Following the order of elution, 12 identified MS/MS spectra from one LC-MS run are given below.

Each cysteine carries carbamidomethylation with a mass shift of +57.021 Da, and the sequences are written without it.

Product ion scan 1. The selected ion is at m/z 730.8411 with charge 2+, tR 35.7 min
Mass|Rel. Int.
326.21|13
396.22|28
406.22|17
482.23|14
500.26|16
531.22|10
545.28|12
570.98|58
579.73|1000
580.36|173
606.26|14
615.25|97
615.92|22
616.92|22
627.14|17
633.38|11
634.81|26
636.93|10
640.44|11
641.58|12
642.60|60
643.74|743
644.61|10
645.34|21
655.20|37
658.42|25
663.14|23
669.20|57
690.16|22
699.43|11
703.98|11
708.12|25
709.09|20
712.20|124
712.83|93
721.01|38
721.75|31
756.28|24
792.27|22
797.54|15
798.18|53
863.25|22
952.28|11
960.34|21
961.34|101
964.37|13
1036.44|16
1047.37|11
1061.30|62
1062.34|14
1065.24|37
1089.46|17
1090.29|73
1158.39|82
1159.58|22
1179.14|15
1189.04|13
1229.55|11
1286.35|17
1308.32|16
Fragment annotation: y(3)+ at 396.22 | y(5)+ at 669.20 | y(6)+ at 798.18 | y(7)+ at 961.34 | y(8)+ at 1090.29 | y(10)++ at 643.74 | b(6)+ at 663.14 | b(7)+ at 792.27 | b(9)+ at 1065.24 | p-H2O++ at 721.75
Leading candidate: SSPVEYECINEK[+6.0201]
Probability: 99%
Theoretical neutral mass: 1459.6596 Da | Explained intensity: 32% | Taxon: Mus musculus | Residues whose order the peaks leave open: P3-V4, C8-I9, N10-K12

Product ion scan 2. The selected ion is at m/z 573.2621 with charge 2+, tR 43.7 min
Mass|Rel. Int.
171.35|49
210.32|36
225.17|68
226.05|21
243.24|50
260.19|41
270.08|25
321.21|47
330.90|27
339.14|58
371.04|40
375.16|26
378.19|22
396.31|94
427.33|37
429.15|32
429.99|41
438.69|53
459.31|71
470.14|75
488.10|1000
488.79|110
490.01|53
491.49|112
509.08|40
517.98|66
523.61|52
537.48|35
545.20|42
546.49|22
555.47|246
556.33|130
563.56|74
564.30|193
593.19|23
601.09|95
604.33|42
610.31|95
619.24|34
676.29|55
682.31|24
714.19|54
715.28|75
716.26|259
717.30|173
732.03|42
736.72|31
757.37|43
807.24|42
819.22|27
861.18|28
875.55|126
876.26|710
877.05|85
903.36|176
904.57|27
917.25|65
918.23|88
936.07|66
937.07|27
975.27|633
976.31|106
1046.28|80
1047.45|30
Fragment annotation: y(3)+ at 339.14 | y(4)+ at 470.14 | y(5)+ at 601.09 | y(6)+ at 716.26 | y(7)+ at 876.26 | y(7)++ at 438.69 | y(8)+ at 975.27 | y(8)++ at 488.10 | y(9)+ at 1046.28 | y(9)++ at 523.61 | b(3)+ at 270.08 | b(5)+ at 545.20 | b(6)+ at 676.29 | b(7)+ at 807.24 | b(8)-H2O+ at 918.23 | p-H2O++ at 564.30 | y(8)+ 13C at 976.31 | y(9)+ 13C at 1047.45
Leading candidate: VAVCDMMEGK[+6.0201]
Probability: 99%
Theoretical neutral mass: 1144.5022 Da | Explained intensity: 56% | Taxon: Mus musculus | Residues whose order the peaks leave open: E8-K10

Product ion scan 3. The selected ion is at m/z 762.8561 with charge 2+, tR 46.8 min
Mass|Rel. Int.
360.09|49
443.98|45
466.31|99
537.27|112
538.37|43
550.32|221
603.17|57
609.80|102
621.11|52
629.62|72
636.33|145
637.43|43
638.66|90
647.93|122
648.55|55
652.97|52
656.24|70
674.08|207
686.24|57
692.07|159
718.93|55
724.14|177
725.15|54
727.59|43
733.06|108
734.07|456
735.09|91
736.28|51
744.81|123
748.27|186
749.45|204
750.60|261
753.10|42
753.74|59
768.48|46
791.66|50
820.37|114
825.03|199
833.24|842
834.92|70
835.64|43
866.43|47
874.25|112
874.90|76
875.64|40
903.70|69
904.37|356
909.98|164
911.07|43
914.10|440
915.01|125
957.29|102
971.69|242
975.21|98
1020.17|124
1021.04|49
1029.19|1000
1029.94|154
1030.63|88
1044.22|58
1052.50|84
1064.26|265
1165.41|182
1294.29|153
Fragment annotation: y(7)+ at 833.24 | y(8)+ at 904.37 | y(9)+ at 1064.26 | y(10)+ at 1165.41 | y(11)++ at 647.93 | b(5)+ at 621.11 | b(6)+ at 692.07 | b(9)+ at 975.21 | y(11)-H2O++ at 638.66 | b(5)-H2O+ at 603.17 | b(6)-H2O+ at 674.08 | b(9)-H2O+ at 957.29 | b(10)-H2O+ at 1044.22 | p-H2O++ at 753.74
Leading candidate: TEETCAPSVSYFK[+6.0201]
Probability: 99%
Theoretical neutral mass: 1523.6909 Da | Explained intensity: 29% | Taxon: Mus musculus | Residues whose order the peaks leave open: T1-E2, P7-V9, S10-K13

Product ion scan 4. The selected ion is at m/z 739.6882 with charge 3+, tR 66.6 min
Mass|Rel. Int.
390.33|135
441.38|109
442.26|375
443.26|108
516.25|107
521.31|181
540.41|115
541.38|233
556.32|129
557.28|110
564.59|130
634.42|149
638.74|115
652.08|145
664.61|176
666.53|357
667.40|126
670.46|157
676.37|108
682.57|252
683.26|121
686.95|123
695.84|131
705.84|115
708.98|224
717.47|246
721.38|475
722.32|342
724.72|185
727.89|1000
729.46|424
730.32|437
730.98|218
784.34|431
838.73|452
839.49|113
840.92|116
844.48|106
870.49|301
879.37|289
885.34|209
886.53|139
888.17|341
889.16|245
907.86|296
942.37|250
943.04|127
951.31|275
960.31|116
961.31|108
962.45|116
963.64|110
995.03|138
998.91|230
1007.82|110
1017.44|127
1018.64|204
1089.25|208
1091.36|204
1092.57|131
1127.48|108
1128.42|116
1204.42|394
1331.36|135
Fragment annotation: y(3)+ at 442.26 | y(4)+ at 541.38 | y(5)+ at 670.46 | y(6)+ at 784.34 | y(7)+ at 885.34 | y(9)+ at 1128.42 | y(11)++ at 664.61 | y(16)++ at 907.86 | y(17)++ at 951.31 | y(18)++ at 1007.82 | b(10)+ at 960.31 | b(11)+ at 1089.25 | b(13)++ at 666.53 | b(14)++ at 717.47 | b(16)++ at 838.73 | b(17)++ at 888.17 | y(12)-H2O++ at 729.46 | y(15)-H2O++ at 870.49 | y(15)++ or b(17)-H2O++ at 879.37 | b(10)-H2O+ or y(17)-H2O++ at 942.37 | y(3)+ 13C at 443.26 | y(7)+ 13C at 886.53
Leading candidate: AMLSGPGQFAENETNEVNFR[+6.0201]
Probability: 99%
Theoretical neutral mass: 2216.0264 Da | Explained intensity: 41% | Taxon: Mus musculus | Residues whose order the peaks leave open: A1-M2, G5-F9, N12-E13, N18-R20

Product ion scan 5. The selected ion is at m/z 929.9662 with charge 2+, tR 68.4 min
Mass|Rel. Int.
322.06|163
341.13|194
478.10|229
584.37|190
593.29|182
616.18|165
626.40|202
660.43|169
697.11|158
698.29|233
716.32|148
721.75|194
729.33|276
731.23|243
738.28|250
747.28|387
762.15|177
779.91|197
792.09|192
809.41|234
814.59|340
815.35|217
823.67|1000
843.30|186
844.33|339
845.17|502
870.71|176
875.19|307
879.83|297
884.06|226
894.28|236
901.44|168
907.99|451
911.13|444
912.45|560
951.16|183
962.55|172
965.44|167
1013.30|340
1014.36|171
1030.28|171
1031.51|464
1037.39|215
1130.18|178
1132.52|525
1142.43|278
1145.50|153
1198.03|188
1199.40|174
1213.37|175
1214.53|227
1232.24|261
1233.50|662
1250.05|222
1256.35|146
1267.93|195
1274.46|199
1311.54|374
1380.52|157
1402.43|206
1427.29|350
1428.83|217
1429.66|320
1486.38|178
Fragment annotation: y(2)+ at 341.13 | y(5)+ at 698.29 | y(6)+ at 845.17 | y(8)+ at 1031.51 | y(9)+ at 1132.52 | y(10)+ at 1233.50 | y(12)+ at 1429.66 | y(14)++ at 823.67 | b(6)+ at 626.40
Leading candidate: VLCGPVTTSVFLEDCR[+6.0201]
Probability: 99%
Theoretical neutral mass: 1857.9060 Da | Explained intensity: 24% | Taxon: Mus musculus | Residues whose order the peaks leave open: V1-L2, C3-G4, P5-V6, S9-V10, L12-D14, C15-R16

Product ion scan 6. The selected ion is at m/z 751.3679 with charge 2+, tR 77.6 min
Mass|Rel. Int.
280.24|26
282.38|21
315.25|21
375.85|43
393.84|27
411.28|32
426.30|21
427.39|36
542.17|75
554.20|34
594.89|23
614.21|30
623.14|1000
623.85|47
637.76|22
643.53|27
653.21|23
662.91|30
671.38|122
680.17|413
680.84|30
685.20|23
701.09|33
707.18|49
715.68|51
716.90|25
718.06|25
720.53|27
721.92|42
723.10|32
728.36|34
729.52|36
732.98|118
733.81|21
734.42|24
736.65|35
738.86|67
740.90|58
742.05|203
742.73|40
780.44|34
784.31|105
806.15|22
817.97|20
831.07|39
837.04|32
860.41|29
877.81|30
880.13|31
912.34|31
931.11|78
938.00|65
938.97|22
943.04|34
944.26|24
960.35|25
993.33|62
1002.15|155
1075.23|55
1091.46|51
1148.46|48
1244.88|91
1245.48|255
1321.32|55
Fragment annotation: y(2)+ at 280.24 | y(4)+ at 542.17 | y(6)+ at 784.31 | y(8)+ at 1091.46 | y(9)+ at 1148.46 | y(10)+ at 1245.48 | y(10)++ at 623.14 | y(11)++ at 680.17 | b(9)+ at 960.35 | y(5)-H2O+ at 653.21 | b(6)-NH3+ at 554.20 | b(7)-NH3+ at 701.09 | y(5)+ or y(11)-H2O++ at 671.38 | p-H2O++ at 742.05
Leading candidate: AANPGCFLEDFVR[+6.0201]
Probability: 99%
Theoretical neutral mass: 1500.7127 Da | Explained intensity: 54% | Taxon: Mus musculus | Residues whose order the peaks leave open: C6-F7, L8-E9, D10-F11, V12-R13

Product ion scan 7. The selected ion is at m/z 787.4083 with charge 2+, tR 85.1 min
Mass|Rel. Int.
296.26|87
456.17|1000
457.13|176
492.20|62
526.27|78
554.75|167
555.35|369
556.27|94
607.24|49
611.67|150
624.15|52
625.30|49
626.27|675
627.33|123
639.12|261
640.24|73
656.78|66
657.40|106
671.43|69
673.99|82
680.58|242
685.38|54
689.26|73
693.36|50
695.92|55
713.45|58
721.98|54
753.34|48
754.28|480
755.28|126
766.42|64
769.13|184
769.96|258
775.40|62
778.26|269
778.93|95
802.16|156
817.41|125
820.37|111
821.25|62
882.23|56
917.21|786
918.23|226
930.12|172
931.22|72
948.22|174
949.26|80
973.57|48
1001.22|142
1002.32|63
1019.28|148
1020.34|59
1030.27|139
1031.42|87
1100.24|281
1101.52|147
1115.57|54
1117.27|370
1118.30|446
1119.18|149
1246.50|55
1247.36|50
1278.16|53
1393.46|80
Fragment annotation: y(3)+ at 456.17 | y(4)+ at 555.35 | y(5)+ at 626.27 | y(6)+ at 754.28 | y(7)+ at 917.21 | y(8)+ at 1030.27 | y(9)+ at 1117.27 | y(10)+ at 1246.50 | y(11)++ at 680.58 | b(6)+ at 657.40 | b(7)+ at 820.37 | b(8)+ at 948.22 | b(9)+ at 1019.28 | b(10)+ at 1118.30 | b(12)+ at 1393.46 | b(5)-H2O+ at 526.27 | b(6)-H2O+ at 639.12 | b(7)-H2O+ at 802.16 | b(9)-H2O+ at 1001.22 | b(10)-NH3+ at 1101.52 | y(9)-NH3+ or b(10)-H2O+ at 1100.24 | p-H2O++ at 778.26 | y(4)+ 13C at 556.27 | y(5)+ 13C at 627.33 | b(6)-H2O+ 13C at 640.24 | y(6)+ 13C at 755.28 | b(7)+ 13C at 821.25 | y(7)+ 13C at 918.23 | b(8)+ 13C at 949.26 | b(9)+ 13C at 1020.34 | y(8)+ 13C at 1031.42 | b(10)+ 13C at 1119.18 | y(10)+ 13C at 1247.36
Leading candidate: LTLESLYQAVCDR[+6.0201]
Probability: 99%
Theoretical neutral mass: 1572.7913 Da | Explained intensity: 74% | Taxon: Mus musculus | Residues whose order the peaks leave open: L1-T2, C11-D12

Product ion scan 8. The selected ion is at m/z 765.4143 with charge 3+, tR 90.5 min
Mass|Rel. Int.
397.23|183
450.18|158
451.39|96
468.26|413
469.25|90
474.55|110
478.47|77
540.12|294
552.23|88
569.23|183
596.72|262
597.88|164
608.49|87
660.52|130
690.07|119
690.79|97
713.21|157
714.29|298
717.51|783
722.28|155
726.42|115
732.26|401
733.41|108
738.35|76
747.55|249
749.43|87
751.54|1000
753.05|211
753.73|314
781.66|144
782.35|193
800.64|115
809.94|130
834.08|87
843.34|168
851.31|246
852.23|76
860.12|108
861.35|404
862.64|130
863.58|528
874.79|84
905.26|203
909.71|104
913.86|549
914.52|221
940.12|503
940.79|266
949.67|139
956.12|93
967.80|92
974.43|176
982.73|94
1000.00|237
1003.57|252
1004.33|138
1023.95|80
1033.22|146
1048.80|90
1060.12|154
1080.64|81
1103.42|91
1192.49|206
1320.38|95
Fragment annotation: y(3)+ at 397.23 | y(4)+ at 468.26 | y(5)+ at 569.23 | y(6)+ at 732.26 | y(7)+ at 861.35 | y(8)+ at 974.43 | y(10)++ at 608.49 | y(12)++ at 722.28 | b(8)+ at 851.31 | b(10)++ at 540.12 | b(11)+ at 1192.49 | b(11)++ at 596.72 | b(13)++ at 717.51 | b(15)++ at 863.58 | b(16)++ at 913.86 | b(17)++ at 949.67 | b(18)++ at 1000.00 | y(4)-H2O+ at 450.18 | y(7)-H2O+ at 843.34 | y(5)-NH3+ or y(9)++ at 552.23 | y(4)+ 13C at 469.25 | y(6)+ 13C at 733.41 | b(8)+ 13C at 852.23
Leading candidate: IPALLNTQPMLQLEYTATDR[+6.0201]
Probability: 90%
Theoretical neutral mass: 2293.2083 Da | Explained intensity: 46% | Taxon: Mus musculus | Residues whose order the peaks leave open: I1-Q8, P9-M10, D19-R20

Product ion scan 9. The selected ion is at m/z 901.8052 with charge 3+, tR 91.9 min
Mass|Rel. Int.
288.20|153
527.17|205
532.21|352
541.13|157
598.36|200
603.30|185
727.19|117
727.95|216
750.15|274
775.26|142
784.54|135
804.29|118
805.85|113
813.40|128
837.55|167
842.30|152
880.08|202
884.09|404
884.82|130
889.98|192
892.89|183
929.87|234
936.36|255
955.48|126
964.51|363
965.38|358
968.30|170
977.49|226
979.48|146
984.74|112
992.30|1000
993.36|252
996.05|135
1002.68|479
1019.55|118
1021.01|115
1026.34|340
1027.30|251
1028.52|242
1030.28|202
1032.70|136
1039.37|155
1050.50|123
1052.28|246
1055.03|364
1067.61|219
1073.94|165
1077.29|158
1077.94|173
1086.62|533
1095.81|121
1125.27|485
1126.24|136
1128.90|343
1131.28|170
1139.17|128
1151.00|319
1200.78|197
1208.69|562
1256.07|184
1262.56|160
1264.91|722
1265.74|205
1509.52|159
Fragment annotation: y(2)+ at 288.20 | y(4)+ at 532.21 | y(5)+ at 603.30 | y(6)+ at 750.15 | y(14)++ at 842.30 | y(18)++ at 1019.55 | b(15)++ at 813.40 | b(18)++ at 977.49 | b(20)++ at 1086.62 | b(21)++ at 1151.00 | b(22)++ at 1208.69 | b(23)++ at 1264.91 | b(23)-H2O++ at 1256.07
Leading candidate: TKPPLEPGTVLYEAELSQFAEDIR
Probability: 90%
Theoretical neutral mass: 2702.3803 Da | Explained intensity: 26% | Residues whose order the peaks leave open: T1-E6, P7-V10, L11-E15, L16-Q18

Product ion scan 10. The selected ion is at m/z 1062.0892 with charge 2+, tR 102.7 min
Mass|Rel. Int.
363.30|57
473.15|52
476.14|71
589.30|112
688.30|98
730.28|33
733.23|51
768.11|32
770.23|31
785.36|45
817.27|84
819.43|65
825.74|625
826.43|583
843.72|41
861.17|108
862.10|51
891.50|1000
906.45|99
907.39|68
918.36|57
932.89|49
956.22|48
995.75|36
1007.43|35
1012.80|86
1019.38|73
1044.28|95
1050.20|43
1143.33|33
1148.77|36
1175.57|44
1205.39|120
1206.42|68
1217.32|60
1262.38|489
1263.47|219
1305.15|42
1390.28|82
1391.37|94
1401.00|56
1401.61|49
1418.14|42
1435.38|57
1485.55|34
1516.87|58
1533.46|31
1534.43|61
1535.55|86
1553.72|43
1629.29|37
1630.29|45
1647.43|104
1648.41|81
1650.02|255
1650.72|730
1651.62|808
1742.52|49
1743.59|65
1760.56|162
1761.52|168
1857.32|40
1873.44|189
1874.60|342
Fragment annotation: y(4)+ at 476.14 | y(5)+ at 589.30 | y(6)+ at 688.30 | y(7)+ at 819.43 | y(8)+ at 906.45 | y(9)+ at 1019.38 | y(11)+ at 1205.39 | y(12)+ at 1262.38 | y(14)+ at 1553.72 | y(15)+ at 1650.72 | y(15)++ at 825.74 | y(16)++ at 891.50 | y(18)++ at 1012.80 | b(4)+ at 473.15 | b(6)+ at 733.23 | b(7)+ at 861.17 | b(8)+ at 918.36 | b(11)+ at 1217.32 | b(13)+ at 1435.38 | b(14)+ at 1534.43 | b(15)+ at 1647.43 | b(16)+ at 1760.56 | y(14)-H2O+ at 1535.55 | b(16)-H2O+ at 1742.52 | b(16)-NH3+ at 1743.59 | y(15)-H2O++ or y(15)-NH3++ at 817.27 | b(7)+ 13C at 862.10 | y(8)+ 13C at 907.39 | y(11)+ 13C at 1206.42 | y(12)+ 13C at 1263.47 | b(15)+ 13C at 1648.41 | y(15)+ 13C at 1651.62 | b(16)+ 13C at 1761.52
Leading candidate: VLEMPYQGGELSMVILLPK[+6.0201]
Probability: 99%
Theoretical neutral mass: 2122.1513 Da | Explained intensity: 70% | Taxon: Mus musculus | Residues whose order the peaks leave open: L2-E3, G9-E10, L17-K19

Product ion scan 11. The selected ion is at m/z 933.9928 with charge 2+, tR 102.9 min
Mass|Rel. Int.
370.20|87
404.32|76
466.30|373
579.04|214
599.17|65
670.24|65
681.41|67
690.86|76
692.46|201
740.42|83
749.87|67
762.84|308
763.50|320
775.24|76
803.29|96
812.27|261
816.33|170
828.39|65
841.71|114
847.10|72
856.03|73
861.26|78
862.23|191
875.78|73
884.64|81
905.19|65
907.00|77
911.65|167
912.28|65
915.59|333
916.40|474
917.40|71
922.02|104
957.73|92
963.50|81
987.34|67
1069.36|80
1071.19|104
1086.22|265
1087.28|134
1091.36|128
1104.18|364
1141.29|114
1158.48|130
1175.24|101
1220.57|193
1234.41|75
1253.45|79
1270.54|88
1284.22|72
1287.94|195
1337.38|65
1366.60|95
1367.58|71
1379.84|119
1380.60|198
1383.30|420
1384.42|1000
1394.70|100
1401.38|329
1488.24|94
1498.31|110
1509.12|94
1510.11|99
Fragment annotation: y(4)+ at 466.30 | y(5)+ at 579.04 | y(6)+ at 692.46 | y(7)+ at 763.50 | y(8)+ at 862.23 | y(9)+ at 963.50 | y(10)+ at 1091.36 | y(11)+ at 1220.57 | y(12)+ at 1380.60 | y(12)++ at 690.86 | y(14)++ at 812.27 | y(15)++ at 905.19 | b(9)+ at 1104.18 | b(10)+ at 1175.24 | b(12)+ at 1401.38 | b(13)+ at 1488.24 | y(14)-H2O++ at 803.29 | b(8)-H2O+ at 987.34 | b(9)-H2O+ at 1086.22 | b(12)-H2O+ at 1383.30 | b(12)-NH3+ at 1384.42
Leading candidate: GWNECEQTVALLSLLK[+6.0201]
Probability: 99%
Theoretical neutral mass: 1865.9653 Da | Explained intensity: 51% | Residues whose order the peaks leave open: N3-E4, L14-K16

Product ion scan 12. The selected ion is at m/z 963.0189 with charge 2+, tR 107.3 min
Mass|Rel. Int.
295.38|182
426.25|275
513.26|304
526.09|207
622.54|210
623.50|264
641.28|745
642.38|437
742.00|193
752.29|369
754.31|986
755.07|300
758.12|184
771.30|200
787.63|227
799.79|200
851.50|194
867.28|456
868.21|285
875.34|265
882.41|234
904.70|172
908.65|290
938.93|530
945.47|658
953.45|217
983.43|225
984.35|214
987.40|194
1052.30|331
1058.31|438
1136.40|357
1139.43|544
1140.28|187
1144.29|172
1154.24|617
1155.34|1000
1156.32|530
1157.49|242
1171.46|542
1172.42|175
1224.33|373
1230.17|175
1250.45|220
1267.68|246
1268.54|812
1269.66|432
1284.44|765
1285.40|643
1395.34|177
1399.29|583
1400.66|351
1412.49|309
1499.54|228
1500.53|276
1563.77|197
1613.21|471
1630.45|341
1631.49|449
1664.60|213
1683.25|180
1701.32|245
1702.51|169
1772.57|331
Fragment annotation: y(4)+ at 426.25 | y(5)+ at 513.26 | y(6)+ at 641.28 | y(7)+ at 754.31 | y(8)+ at 867.28 | y(10)+ at 1052.30 | y(11)+ at 1139.43 | y(12)+ at 1268.54 | y(13)+ at 1399.29 | b(5)+ at 526.09 | b(9)+ at 987.40 | b(10)+ at 1058.31 | b(11)+ at 1171.46 | b(12)+ at 1284.44 | b(13)+ at 1412.49 | b(14)+ at 1499.54 | b(15)+ at 1630.45 | b(17)+ at 1772.57 | y(12)-H2O+ at 1250.45 | a(7)+ at 758.12 | y(8)+ 13C at 868.21 | y(11)+ 13C at 1140.28 | b(11)+ 13C at 1172.42 | y(12)+ 13C at 1269.66 | b(12)+ 13C at 1285.40
Leading candidate: ALDLLMESNAIIQSMAAK[+6.0201]
Probability: 99%
Theoretical neutral mass: 1924.0105 Da | Explained intensity: 47% | Taxon: Mus musculus | Residues whose order the peaks leave open: A1-L5

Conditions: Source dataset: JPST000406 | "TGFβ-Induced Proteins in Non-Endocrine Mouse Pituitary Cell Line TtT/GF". The specimen is from Mus musculus. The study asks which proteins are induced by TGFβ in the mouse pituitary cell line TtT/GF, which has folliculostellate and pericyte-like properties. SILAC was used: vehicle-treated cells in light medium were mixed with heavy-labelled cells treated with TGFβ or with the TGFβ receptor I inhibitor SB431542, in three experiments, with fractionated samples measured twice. Experimental condition: strain: TtT/GF; material: cultured cells; silac mix: vehicle (light) and SB431542 TGFβ receptor I inhibitor (heavy); fraction: fraction 3. Proteolysis: trypsin. The peptides were measured on LTQ Orbitrap. MS2 resolution: low (0.5 m/z tolerance).